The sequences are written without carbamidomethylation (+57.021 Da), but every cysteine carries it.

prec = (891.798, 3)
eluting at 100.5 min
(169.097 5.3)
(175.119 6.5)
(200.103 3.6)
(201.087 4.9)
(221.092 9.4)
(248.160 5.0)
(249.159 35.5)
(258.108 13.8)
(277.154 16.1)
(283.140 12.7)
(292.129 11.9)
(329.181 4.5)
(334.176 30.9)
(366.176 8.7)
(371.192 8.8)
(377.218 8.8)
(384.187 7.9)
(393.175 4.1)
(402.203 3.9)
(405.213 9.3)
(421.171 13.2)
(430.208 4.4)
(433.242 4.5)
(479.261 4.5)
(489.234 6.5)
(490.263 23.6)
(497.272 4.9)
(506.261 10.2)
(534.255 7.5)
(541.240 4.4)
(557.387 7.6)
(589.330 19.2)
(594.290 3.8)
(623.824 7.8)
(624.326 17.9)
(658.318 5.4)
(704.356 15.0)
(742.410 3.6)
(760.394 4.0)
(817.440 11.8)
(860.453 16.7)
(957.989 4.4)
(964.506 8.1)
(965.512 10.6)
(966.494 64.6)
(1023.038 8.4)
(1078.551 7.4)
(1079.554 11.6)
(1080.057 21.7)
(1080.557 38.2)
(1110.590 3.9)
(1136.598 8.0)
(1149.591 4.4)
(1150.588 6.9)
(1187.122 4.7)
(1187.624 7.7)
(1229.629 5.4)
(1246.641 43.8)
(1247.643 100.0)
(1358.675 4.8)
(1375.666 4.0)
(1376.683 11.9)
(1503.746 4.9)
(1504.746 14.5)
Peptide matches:
1. AGATTINIPDTVGYTAPAESADLIRR (0.90)
Mods: none
Chemical formula: C115H189N33O40
Theoretical neutral mass: 2672.3770 Da
Cleavages seen: 10 of 25
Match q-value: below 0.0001
Protein's organism: Ruegeria pomeroyi
Observed mass: 2672.372 Da
Fragment annotation:
(169.097 5.3) unknown
(175.119 6.5) y1
(200.103 3.6) b3
(201.087 4.9) unknown
(221.092 9.4) unknown
(248.160 5.0) unknown
(249.159 35.5) unknown
(258.108 13.8) unknown
(277.154 16.1) unknown
(283.140 12.7) b4-H2O
(292.129 11.9) unknown
(329.181 4.5) int TIN
(334.176 30.9) unknown
(366.176 8.7) unknown
(371.192 8.8) unknown
(377.218 8.8) unknown
(384.187 7.9) b5-H2O
(393.175 4.1) int GYTA
(402.203 3.9) unknown
(405.213 9.3) unknown
(421.171 13.2) unknown
(430.208 4.4) unknown
(433.242 4.5) unknown
(479.261 4.5) unknown
(489.234 6.5) unknown
(490.263 23.6) unknown
(497.272 4.9) b6-H2O
(506.261 10.2) unknown
(534.255 7.5) unknown
(541.240 4.4) unknown
(557.387 7.6) y4
(589.330 19.2) unknown
(594.290 3.8) unknown
(623.824 7.8) unknown
(624.326 17.9) unknown
(658.318 5.4) unknown
(704.356 15.0) unknown
(742.410 3.6) b8
(760.394 4.0) y14++
(817.440 11.8) unknown
(860.453 16.7) y16++
(957.989 4.4) y18-NH3++
(964.506 8.1) unknown
(965.512 10.6) unknown
(966.494 64.6) y18++
(1023.038 8.4) y19++
(1078.551 7.4) unknown
(1079.554 11.6) unknown
(1080.057 21.7) y20++
(1080.557 38.2) y20++ isotope
(1110.590 3.9) y10-NH3
(1136.598 8.0) y21++
(1149.591 4.4) unknown
(1150.588 6.9) unknown
(1187.122 4.7) y22++
(1187.624 7.7) y22++ isotope
(1229.629 5.4) unknown
(1246.641 43.8) unknown
(1247.643 100.0) unknown
(1358.675 4.8) unknown
(1375.666 4.0) unknown
(1376.683 11.9) unknown
(1503.746 4.9) unknown
(1504.746 14.5) unknown
Probable co-eluting peptide: LYGAEPANFLDVGGGATK, charge 2, m/z 890.45; its peaks: 248.160 y2 | 277.154 b2 | 334.176 b3 | 405.213 b4 | 433.242 y5 | 490.263 y6 | 534.255 b5 | 589.330 y7 | 704.356 y8 | 817.440 y9 | 964.506 y10 | 1078.551 y11 | 1149.591 y12 | 1246.641 y13 | 1503.746 y16

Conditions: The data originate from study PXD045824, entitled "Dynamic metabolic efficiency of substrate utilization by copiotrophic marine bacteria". The study covers Alteromonas macleodii and Ruegeria pomeroyi DSS-3. Two copiotrophic marine bacteria, Ruegeria pomeroyi DSS-3 and Alteromonas macleodii MIT1002, were grown in batch culture on glucose, acetate, or both at equal carbon equivalents. Growth, uptake, respiration and gene and protein expression were followed through the growth cycle to understand determinants of bacterial growth and carbon use efficiency. Proteomes of biological triplicates were measured by label-free LC-MS/MS. Conditions of this sample: strain: DSS-3; material: cells; medium: acetate. Protein digestion was performed with trypsin. Analysis was carried out on Orbitrap Fusion.